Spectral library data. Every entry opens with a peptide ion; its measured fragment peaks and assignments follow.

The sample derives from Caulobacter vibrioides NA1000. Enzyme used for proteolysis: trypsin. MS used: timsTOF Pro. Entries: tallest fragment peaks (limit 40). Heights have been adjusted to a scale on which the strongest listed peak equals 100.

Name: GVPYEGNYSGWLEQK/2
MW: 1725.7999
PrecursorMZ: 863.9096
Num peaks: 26
233.1258 1
261.1225 2 internal PY
275.1732 1 y2
390.1668 4 internal PYE
404.2137 4 y3
516.2074 1
517.2984 4 y4
518.2623 1 a5
546.2531 5 b5
561.2234 2
603.2769 1 b6
717.3224 1 b7
760.4056 3 y6
847.4321 5 y7
876.4338 1
880.3853 2 b8
1010.4958 1 y8
1054.4268 2
1124.5315 1 y9
1181.5593 5 y10
1310.5999 3 y11
1552.7026 2 y13-H2O
1570.7175 100 y13
1571.6437 2
1708.7899 2
1726.8033 13 parent
Certainty: 99%

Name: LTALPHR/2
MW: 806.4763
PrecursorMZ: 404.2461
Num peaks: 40
197.1290 4 b2-H2O
209.1384 5
220.1029 4
240.1678 4
252.3224 4
261.1718 3
262.1580 5
266.1004 3
268.1627 8 b3-H2O
269.1753 3
286.1755 7 b3
290.1977 3
295.1530 14 y2-NH3
305.1208 4
310.1866 3
312.1754 4 y2
313.1806 6
322.1607 3
329.2017 3
366.2151 5
392.2050 32 y3-NH3
409.2314 89 y3
409.2528 5
410.2254 9
456.2618 4
498.2677 5
505.2907 4 y4-NH3
522.3134 42 y4
547.3450 4
573.3367 19
576.3232 3 y5-NH3
593.3503 100 y5
603.3311 4
615.3384 3
650.3727 7
677.3792 10 y6-NH3
682.3763 4
687.3779 3
694.3999 58 y6
704.3839 5
Certainty: 99%

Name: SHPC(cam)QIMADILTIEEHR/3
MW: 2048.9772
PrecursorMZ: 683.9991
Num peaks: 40
348.6675 8
362.1633 9 b6(2+)
386.1477 18 internal PC(cam)Q
393.1989 17
440.1381 7
442.2180 8
471.2421 9
505.7840 9 y8(2+)
554.2756 7
563.3040 10 y9(2+)
568.1815 8
570.2609 46 y4
574.2784 8
577.2726 8
594.2382 7
603.6358 9
609.3097 11
609.9717 14
610.2387 25 b5
617.2623 11
634.3030 10
658.7945 10
664.8397 8
673.7868 7
675.3126 13 b12-H2O(2+)
677.9900 10 parent-H2O(3+)
678.0106 9
701.3096 7 internal PC(cam)QIMA
723.3201 23 b6
777.3958 7
784.3940 69 y6
897.4878 57 y7
908.4167 7
913.9521 23
1040.4224 14 b9
1041.4338 15 b9 13C
1153.5055 19 b10
1569.7832 33
1825.8965 43 y15
2049.9841 100 parent
Certainty: 99%

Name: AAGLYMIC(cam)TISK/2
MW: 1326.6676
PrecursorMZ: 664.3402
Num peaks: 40
267.1155 8
285.1913 37 a4
313.1866 14 b4
334.1748 11 internal GLY
357.1601 8
363.1674 10
405.1642 6 internal MIC(cam)
405.2187 6
431.2285 11
448.2511 12
448.2555 12 a5
448.2790 18 y4
476.2501 35 b5
508.2495 17 y8(2+)
524.2439 6
530.2939 10
533.2652 10
578.2960 9
579.2913 7 a6
589.2802 7 b6-H2O
607.2840 17 b6
608.3092 54 y5
633.8107 7
656.8220 10
687.3054 16
721.3907 58 y6
723.3975 15
764.3403 9
788.3575 42
852.4351 100 y7
852.4793 8
986.4349 22
1015.4505 11
1015.4946 59 y8
1016.4943 89
1099.5281 9
1185.5897 19 y10
1197.5413 18
1203.5386 8
1309.6663 9
Certainty: 99%

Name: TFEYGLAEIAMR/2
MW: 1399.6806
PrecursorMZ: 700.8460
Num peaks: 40
221.1208 7
221.1302 14 a2
249.1228 20 b2
272.1643 8
278.1213 8
345.1402 7
350.1268 6
373.1542 9
378.1628 58 b3
387.1519 7
388.0760 10
473.1689 16
490.2830 15 y4
496.2370 16
501.1621 17
577.2943 17
580.2363 9 b5-H2O
598.2519 17 b5
599.2437 8
619.3254 34 y5
630.2065 31
643.3117 34
690.3583 89 y6
691.3760 8
692.8478 7
694.7998 7
747.3789 11
754.3379 22
757.4196 7
771.3663 65
803.4328 21
803.4554 18 y7
815.4399 6
860.4601 100 y8
865.3745 7
900.4059 37
1023.5325 52 y9
1025.5435 28
1152.5651 18 y10
1153.5844 22
Certainty: 99%

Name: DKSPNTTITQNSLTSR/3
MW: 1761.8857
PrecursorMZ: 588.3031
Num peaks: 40
244.1277 17 b2
345.1599 12
363.1978 45 y3
386.1847 10
446.2251 13
454.2352 9
476.2777 18
476.2846 38 y4
525.2339 23 b5-NH3
526.2728 11
563.3156 65 y5
625.2924 29 b6-H2O
628.3156 14
643.3029 19 b6
660.3279 19 y6-NH3
677.3556 100 y6
707.3321 19
708.3325 48
726.3371 26
726.3420 49 b7-H2O
744.3481 75 b7
751.3854 11 b14(2+)
787.4069 15 y7-H2O
788.3904 30 y7-NH3
805.4169 60 y7
822.4111 12
839.4261 25 b8-H2O
844.4110 10
857.4346 51 b8
889.4313 41
889.4398 21 y8-NH3
906.4612 66 y8
940.4796 34 b9-H2O
958.4857 45 b9
1002.5321 13 y9-NH3
1019.5295 10
1019.5482 45 y9
1287.6123 40 b12
1726.8617 23
1745.8853 14
Certainty: 99%